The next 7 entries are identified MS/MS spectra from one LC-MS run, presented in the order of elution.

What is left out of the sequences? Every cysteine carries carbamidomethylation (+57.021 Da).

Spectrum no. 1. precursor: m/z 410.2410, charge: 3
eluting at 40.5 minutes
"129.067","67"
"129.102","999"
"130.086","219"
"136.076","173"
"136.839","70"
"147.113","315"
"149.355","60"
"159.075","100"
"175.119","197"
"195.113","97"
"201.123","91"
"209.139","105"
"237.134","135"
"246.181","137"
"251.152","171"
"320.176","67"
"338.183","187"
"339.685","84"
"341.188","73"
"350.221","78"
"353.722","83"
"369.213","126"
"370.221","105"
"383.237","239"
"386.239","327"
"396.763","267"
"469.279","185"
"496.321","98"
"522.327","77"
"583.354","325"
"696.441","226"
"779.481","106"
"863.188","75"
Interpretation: KTGVM(+15.99)LSLHVK [almost certain]
Chemical formula: C54H97N15O15S
Precursor mass error: +0.2 ppm
Measured neutral mass: 1227.701 Da
Matched peaks:
"129.067","67" = unassigned
"129.102","999" = y1-H2O
"130.086","219" = y1-NH3
"136.076","173" = unassigned
"136.839","70" = unassigned
"147.113","315" = y1
"149.355","60" = unassigned
"159.075","100" = unassigned
"175.119","197" = unassigned
"195.113","97" = unassigned
"201.123","91" = unassigned
"209.139","105" = unassigned
"237.134","135" = unassigned
"246.181","137" = y2
"251.152","171" = unassigned
"320.176","67" = unassigned
"338.183","187" = int SLH
"339.685","84" = unassigned
"341.188","73" = unassigned
"350.221","78" = unassigned
"353.722","83" = unassigned
"369.213","126" = b4-NH3
"370.221","105" = unassigned
"383.237","239" = y3
"386.239","327" = b4
"396.763","267" = unassigned
"469.279","185" = b5-CH4SO
"496.321","98" = y4
"522.327","77" = unassigned
"583.354","325" = y5
"696.441","226" = y6
"779.481","106" = y7-CH4SO
"863.188","75" = unassigned

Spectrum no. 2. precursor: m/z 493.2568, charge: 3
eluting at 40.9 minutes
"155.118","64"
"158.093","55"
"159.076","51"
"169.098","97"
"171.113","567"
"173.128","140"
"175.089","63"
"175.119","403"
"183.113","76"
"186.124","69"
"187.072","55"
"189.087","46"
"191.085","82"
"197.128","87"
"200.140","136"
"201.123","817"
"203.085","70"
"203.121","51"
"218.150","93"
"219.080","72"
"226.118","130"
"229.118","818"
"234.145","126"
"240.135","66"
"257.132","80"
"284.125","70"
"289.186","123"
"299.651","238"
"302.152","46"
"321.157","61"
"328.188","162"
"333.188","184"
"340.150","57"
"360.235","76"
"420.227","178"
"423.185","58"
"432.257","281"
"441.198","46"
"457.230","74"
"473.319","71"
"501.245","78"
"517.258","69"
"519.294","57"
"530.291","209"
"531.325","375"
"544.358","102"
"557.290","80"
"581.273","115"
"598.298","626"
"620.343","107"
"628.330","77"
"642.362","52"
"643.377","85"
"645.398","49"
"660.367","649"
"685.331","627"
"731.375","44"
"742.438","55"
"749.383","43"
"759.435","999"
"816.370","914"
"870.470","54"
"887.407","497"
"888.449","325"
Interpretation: KIGEEATETVMAAK [highly likely]
Chemical formula: C62H108N16O23S
Precursor mass error: -0.6 ppm
Measured neutral mass: 1476.749 Da
Matched peaks:
"155.118","64" = unassigned
"158.093","55" = unassigned
"159.076","51" = unassigned
"169.098","97" = unassigned
"171.113","567" = unassigned
"173.128","140" = unassigned
"175.089","63" = unassigned
"175.119","403" = unassigned
"183.113","76" = unassigned
"186.124","69" = unassigned
"187.072","55" = unassigned
"189.087","46" = unassigned
"191.085","82" = unassigned
"197.128","87" = unassigned
"200.140","136" = y2-H2O
"201.123","817" = y2-NH3
"203.085","70" = unassigned
"203.121","51" = unassigned
"218.150","93" = y2
"219.080","72" = unassigned
"226.118","130" = unassigned
"229.118","818" = unassigned
"234.145","126" = unassigned
"240.135","66" = unassigned
"257.132","80" = unassigned
"284.125","70" = unassigned
"289.186","123" = y3
"299.651","238" = unassigned
"302.152","46" = unassigned
"321.157","61" = unassigned
"328.188","162" = unassigned
"333.188","184" = unassigned
"340.150","57" = unassigned
"360.235","76" = unassigned
"420.227","178" = y4
"423.185","58" = unassigned
"432.257","281" = unassigned
"441.198","46" = unassigned
"457.230","74" = unassigned
"473.319","71" = unassigned
"501.245","78" = unassigned
"517.258","69" = unassigned
"519.294","57" = y5
"530.291","209" = unassigned
"531.325","375" = unassigned
"544.358","102" = unassigned
"557.290","80" = b5
"581.273","115" = y11-H2O^2
"598.298","626" = unassigned
"620.343","107" = y6
"628.330","77" = b6
"642.362","52" = unassigned
"643.377","85" = unassigned
"645.398","49" = unassigned
"660.367","649" = unassigned
"685.331","627" = unassigned
"731.375","44" = y7-H2O
"742.438","55" = unassigned
"749.383","43" = y7
"759.435","999" = unassigned
"816.370","914" = unassigned
"870.470","54" = unassigned
"887.407","497" = unassigned
"888.449","325" = unassigned
Probably co-isolated: VAMSPYYR (2+), giving b2 = 171.113; y1 = 175.119; b3 = 302.152; y3 = 501.245; y4 = 598.298; y5 = 685.331; y6 = 816.370; y7 = 887.407

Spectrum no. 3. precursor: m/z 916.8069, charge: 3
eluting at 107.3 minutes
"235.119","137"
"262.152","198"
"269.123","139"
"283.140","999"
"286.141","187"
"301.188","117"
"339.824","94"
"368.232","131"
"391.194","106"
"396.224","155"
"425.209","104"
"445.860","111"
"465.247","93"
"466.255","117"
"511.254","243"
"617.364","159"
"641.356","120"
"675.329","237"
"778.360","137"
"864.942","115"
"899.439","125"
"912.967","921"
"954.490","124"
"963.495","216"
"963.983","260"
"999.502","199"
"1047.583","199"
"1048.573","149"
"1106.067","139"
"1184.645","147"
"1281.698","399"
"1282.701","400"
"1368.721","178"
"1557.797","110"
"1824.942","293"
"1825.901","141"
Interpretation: AAPGQIDVATPGNSTSPHMSLVLLESR [highly likely]
Chemical formula: C117H194N34O40S
Precursor mass error: +2.8 ppm
Measured neutral mass: 2747.399 Da
Matched peaks:
"235.119","137" = int PH
"262.152","198" = y2
"269.123","139" = int PGN
"283.140","999" = int PGQ
"286.141","187" = int DVA
"301.188","117" = unassigned
"339.824","94" = unassigned
"368.232","131" = unassigned
"391.194","106" = y3
"396.224","155" = int PGQI
"425.209","104" = b5
"445.860","111" = unassigned
"465.247","93" = unassigned
"466.255","117" = unassigned
"511.254","243" = int PGQID
"617.364","159" = y5
"641.356","120" = y11^2
"675.329","237" = unassigned
"778.360","137" = unassigned
"864.942","115" = unassigned
"899.439","125" = unassigned
"912.967","921" = y17^2
"954.490","124" = y18-H2O^2
"963.495","216" = y18^2
"963.983","260" = unassigned
"999.502","199" = unassigned
"1047.583","199" = y9
"1048.573","149" = unassigned
"1106.067","139" = y21^2
"1184.645","147" = y10
"1281.698","399" = y11
"1282.701","400" = y11 M+1
"1368.721","178" = y12
"1557.797","110" = unassigned
"1824.942","293" = y17
"1825.901","141" = unassigned

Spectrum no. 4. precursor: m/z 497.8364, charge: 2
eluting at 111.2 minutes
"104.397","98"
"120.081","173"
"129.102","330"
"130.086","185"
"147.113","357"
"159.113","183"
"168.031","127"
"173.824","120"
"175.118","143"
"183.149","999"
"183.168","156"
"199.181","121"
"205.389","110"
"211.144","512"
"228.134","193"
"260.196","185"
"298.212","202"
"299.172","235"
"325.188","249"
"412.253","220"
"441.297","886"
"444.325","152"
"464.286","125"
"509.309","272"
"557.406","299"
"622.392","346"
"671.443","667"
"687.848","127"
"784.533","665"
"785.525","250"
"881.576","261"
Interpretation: IPLNLALLK [almost certain]
Chemical formula: C48H87N11O11
Precursor mass error: -0.4 ppm
Measured neutral mass: 993.658 Da
Matched peaks:
"104.397","98" = unassigned
"120.081","173" = unassigned
"129.102","330" = y1-H2O
"130.086","185" = y1-NH3
"147.113","357" = y1
"159.113","183" = unassigned
"168.031","127" = unassigned
"173.824","120" = unassigned
"175.118","143" = unassigned
"183.149","999" = a2
"183.168","156" = unassigned
"199.181","121" = unassigned
"205.389","110" = unassigned
"211.144","512" = b2
"228.134","193" = int LN
"260.196","185" = y2
"298.212","202" = int LAL
"299.172","235" = int NLA
"325.188","249" = int PLN
"412.253","220" = int LNLA
"441.297","886" = y8^2
"444.325","152" = y4
"464.286","125" = unassigned
"509.309","272" = int PLNLA
"557.406","299" = y5
"622.392","346" = b6
"671.443","667" = y6
"687.848","127" = unassigned
"784.533","665" = y7
"785.525","250" = unassigned
"881.576","261" = y8

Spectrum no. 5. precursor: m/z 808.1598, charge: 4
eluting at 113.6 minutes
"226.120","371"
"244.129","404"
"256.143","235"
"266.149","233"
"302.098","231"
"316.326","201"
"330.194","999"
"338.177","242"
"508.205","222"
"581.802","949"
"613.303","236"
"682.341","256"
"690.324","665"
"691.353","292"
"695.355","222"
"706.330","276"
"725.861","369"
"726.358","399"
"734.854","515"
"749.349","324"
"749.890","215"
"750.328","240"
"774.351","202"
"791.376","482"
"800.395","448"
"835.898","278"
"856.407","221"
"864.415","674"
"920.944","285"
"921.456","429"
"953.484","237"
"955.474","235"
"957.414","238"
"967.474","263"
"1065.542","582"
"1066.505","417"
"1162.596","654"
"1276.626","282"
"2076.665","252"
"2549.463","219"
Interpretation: KDPGYQGHIVNTASMAGLLNPPAMGVYNVSK [highly likely]
Chemical formula: C142H225N39O43S2
Precursor mass error: +1.3 ppm
Measured neutral mass: 3228.610 Da
Matched peaks:
"226.120","371" = b2-H2O
"244.129","404" = b2
"256.143","235" = unassigned
"266.149","233" = int PPA
"302.098","231" = unassigned
"316.326","201" = unassigned
"330.194","999" = unassigned
"338.177","242" = unassigned
"508.205","222" = unassigned
"581.802","949" = y11^2
"613.303","236" = unassigned
"682.341","256" = b13-H2O^2
"690.324","665" = unassigned
"691.353","292" = b13^2
"695.355","222" = y13^2
"706.330","276" = unassigned
"725.861","369" = b14-H2O^2
"726.358","399" = b14-NH3^2
"734.854","515" = b14^2
"749.349","324" = unassigned
"749.890","215" = unassigned
"750.328","240" = unassigned
"774.351","202" = unassigned
"791.376","482" = b15-H2O^2
"800.395","448" = b15^2
"835.898","278" = b16^2
"856.407","221" = unassigned
"864.415","674" = b17^2
"920.944","285" = b18^2
"921.456","429" = unassigned
"953.484","237" = unassigned
"955.474","235" = unassigned
"957.414","238" = unassigned
"967.474","263" = unassigned
"1065.542","582" = y10
"1066.505","417" = unassigned
"1162.596","654" = y11
"1276.626","282" = y12
"2076.665","252" = unassigned
"2549.463","219" = unassigned

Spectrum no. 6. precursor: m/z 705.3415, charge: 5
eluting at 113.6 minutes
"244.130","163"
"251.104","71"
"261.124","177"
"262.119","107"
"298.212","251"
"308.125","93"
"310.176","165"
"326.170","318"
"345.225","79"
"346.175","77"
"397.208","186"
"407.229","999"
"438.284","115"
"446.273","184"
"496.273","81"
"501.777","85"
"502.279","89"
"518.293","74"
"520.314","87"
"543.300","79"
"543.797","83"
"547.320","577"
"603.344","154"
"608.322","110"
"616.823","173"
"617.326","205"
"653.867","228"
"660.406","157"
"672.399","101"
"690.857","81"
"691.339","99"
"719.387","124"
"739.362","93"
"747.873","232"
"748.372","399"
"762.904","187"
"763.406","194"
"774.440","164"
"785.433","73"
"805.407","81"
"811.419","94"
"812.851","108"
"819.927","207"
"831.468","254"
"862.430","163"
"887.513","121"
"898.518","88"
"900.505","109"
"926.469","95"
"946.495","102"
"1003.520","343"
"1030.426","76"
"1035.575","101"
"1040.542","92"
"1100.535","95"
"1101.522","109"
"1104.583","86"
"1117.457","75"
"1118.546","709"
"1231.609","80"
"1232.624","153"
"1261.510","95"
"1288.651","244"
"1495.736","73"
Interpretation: LSYGSSGSGSSMHLSGELFNSMTGLHIQHIPYK [highly likely]
Chemical formula: C154H236N42O49S2
Precursor mass error: +0.1 ppm
Measured neutral mass: 3521.671 Da
Matched peaks:
"244.130","163" = unassigned
"251.104","71" = unassigned
"261.124","177" = unassigned
"262.119","107" = unassigned
"298.212","251" = unassigned
"308.125","93" = int SYG
"310.176","165" = y2
"326.170","318" = unassigned
"345.225","79" = unassigned
"346.175","77" = b3-H2O
"397.208","186" = unassigned
"407.229","999" = y3
"438.284","115" = unassigned
"446.273","184" = unassigned
"496.273","81" = unassigned
"501.777","85" = unassigned
"502.279","89" = unassigned
"518.293","74" = y8^2
"520.314","87" = y4
"543.300","79" = unassigned
"543.797","83" = unassigned
"547.320","577" = unassigned
"603.344","154" = y10^2
"608.322","110" = unassigned
"616.823","173" = unassigned
"617.326","205" = unassigned
"653.867","228" = y11^2
"660.406","157" = unassigned
"672.399","101" = unassigned
"690.857","81" = unassigned
"691.339","99" = unassigned
"719.387","124" = y12^2
"739.362","93" = unassigned
"747.873","232" = unassigned
"748.372","399" = unassigned
"762.904","187" = y13^2
"763.406","194" = y13^2 M+1
"774.440","164" = unassigned
"785.433","73" = y6
"805.407","81" = unassigned
"811.419","94" = y14-NH3^2
"812.851","108" = b17^2
"819.927","207" = y14^2
"831.468","254" = unassigned
"862.430","163" = unassigned
"887.513","121" = unassigned
"898.518","88" = y7
"900.505","109" = unassigned
"926.469","95" = unassigned
"946.495","102" = unassigned
"1003.520","343" = unassigned
"1030.426","76" = unassigned
"1035.575","101" = y8
"1040.542","92" = unassigned
"1100.535","95" = unassigned
"1101.522","109" = unassigned
"1104.583","86" = unassigned
"1117.457","75" = unassigned
"1118.546","709" = unassigned
"1231.609","80" = unassigned
"1232.624","153" = unassigned
"1261.510","95" = unassigned
"1288.651","244" = unassigned
"1495.736","73" = unassigned

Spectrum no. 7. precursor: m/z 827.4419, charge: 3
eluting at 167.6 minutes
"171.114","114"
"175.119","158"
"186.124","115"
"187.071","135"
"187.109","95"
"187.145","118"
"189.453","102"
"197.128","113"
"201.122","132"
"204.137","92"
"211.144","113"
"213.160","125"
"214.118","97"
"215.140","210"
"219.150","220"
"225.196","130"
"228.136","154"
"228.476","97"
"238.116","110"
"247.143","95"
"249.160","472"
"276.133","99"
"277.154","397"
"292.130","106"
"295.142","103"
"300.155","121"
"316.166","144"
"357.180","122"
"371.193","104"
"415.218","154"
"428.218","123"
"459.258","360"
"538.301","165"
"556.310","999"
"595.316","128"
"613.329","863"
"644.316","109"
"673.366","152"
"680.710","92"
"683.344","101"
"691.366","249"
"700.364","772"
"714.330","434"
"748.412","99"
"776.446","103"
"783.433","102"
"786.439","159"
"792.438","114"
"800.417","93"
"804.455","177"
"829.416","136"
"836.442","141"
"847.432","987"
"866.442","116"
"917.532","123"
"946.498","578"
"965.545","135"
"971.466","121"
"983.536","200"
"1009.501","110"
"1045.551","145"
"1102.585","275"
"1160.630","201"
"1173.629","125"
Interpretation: YLLTEALLADGFAGVVFSGPPGTGK [almost certain]
Chemical formula: C116H178N26O34
Precursor mass error: +1.6 ppm
Measured neutral mass: 2479.304 Da
Matched peaks:
"171.114","114" = unassigned
"175.119","158" = unassigned
"186.124","115" = y2-H2O
"187.071","135" = int AD
"187.109","95" = y2-NH3
"187.145","118" = int LT-CO
"189.453","102" = unassigned
"197.128","113" = int LT-H2O
"201.122","132" = unassigned
"204.137","92" = y2
"211.144","113" = unassigned
"213.160","125" = unassigned
"214.118","97" = unassigned
"215.140","210" = int LT
"219.150","220" = int VF-CO
"225.196","130" = unassigned
"228.136","154" = int AGV
"228.476","97" = unassigned
"238.116","110" = unassigned
"247.143","95" = int VF
"249.160","472" = a2
"276.133","99" = int GFA
"277.154","397" = b2
"292.130","106" = int FSG
"295.142","103" = unassigned
"300.155","121" = int LAD
"316.166","144" = unassigned
"357.180","122" = unassigned
"371.193","104" = unassigned
"415.218","154" = y9-H2O^2
"428.218","123" = unassigned
"459.258","360" = y5
"538.301","165" = y6-H2O
"556.310","999" = y6
"595.316","128" = y7-H2O
"613.329","863" = y7
"644.316","109" = unassigned
"673.366","152" = b6-H2O
"680.710","92" = unassigned
"683.344","101" = y8-NH3
"691.366","249" = b6
"700.364","772" = y8
"714.330","434" = unassigned
"748.412","99" = unassigned
"776.446","103" = unassigned
"783.433","102" = unassigned
"786.439","159" = b7-H2O
"792.438","114" = unassigned
"800.417","93" = unassigned
"804.455","177" = b7
"829.416","136" = y9-H2O
"836.442","141" = unassigned
"847.432","987" = y9
"866.442","116" = unassigned
"917.532","123" = b8
"946.498","578" = y10
"965.545","135" = unassigned
"971.466","121" = unassigned
"983.536","200" = unassigned
"1009.501","110" = unassigned
"1045.551","145" = y11
"1102.585","275" = y12
"1160.630","201" = b11
"1173.629","125" = y13

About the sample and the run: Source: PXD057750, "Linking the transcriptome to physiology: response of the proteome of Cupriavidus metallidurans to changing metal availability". The biological source of the sample is Cupriavidus metallidurans CH34. The sample: medium: Tris-buffered mineral salt medium with sodium gluconate. Digestion of the proteins employed trypsin. Instrument = Orbitrap Exploris 480; fragmentation = HCD.